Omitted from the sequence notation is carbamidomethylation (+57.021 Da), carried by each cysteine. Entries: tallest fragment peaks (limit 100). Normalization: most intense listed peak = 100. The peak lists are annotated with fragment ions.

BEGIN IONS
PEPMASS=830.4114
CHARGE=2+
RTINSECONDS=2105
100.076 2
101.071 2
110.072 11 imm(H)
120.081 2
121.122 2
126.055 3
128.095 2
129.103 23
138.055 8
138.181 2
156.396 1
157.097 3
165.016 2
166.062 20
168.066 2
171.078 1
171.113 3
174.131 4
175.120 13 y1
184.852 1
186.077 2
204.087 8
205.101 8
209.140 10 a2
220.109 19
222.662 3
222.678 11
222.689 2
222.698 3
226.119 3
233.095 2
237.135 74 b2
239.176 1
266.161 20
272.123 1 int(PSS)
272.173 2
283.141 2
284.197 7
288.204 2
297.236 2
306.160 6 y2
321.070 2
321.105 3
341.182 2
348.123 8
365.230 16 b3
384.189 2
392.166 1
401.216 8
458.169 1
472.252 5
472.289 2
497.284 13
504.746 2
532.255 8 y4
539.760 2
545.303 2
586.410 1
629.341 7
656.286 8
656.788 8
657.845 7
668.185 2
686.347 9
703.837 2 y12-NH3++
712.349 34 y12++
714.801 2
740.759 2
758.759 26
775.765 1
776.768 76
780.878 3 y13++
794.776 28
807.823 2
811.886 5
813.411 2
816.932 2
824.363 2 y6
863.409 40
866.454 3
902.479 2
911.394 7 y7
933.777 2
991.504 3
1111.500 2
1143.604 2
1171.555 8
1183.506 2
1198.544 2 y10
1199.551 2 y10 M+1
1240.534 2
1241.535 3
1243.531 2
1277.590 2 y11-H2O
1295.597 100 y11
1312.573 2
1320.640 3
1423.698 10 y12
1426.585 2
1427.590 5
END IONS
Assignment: VHKPSSLSYEPEMR
Probability: 99%
Modified residues: none; Elemental formula: C72H114N20O23S; Theoretical neutral mass: 1658.8086 Da; Precursor error: -0.2 ppm; Protein: WD repeat and FYVE domain-containing protein 3 (WDFY3, Q8IZQ1); Residues: 965-978; Taxon: Homo sapiens; Precursor neutral mass: 1658.808 Da

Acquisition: Sample species: Homo sapiens. Sample details: material: kidney tissue; method: LC-MS/MS, Q Exactive HF. Protein cleavage by trypsin. Fragmentation technique: HCD.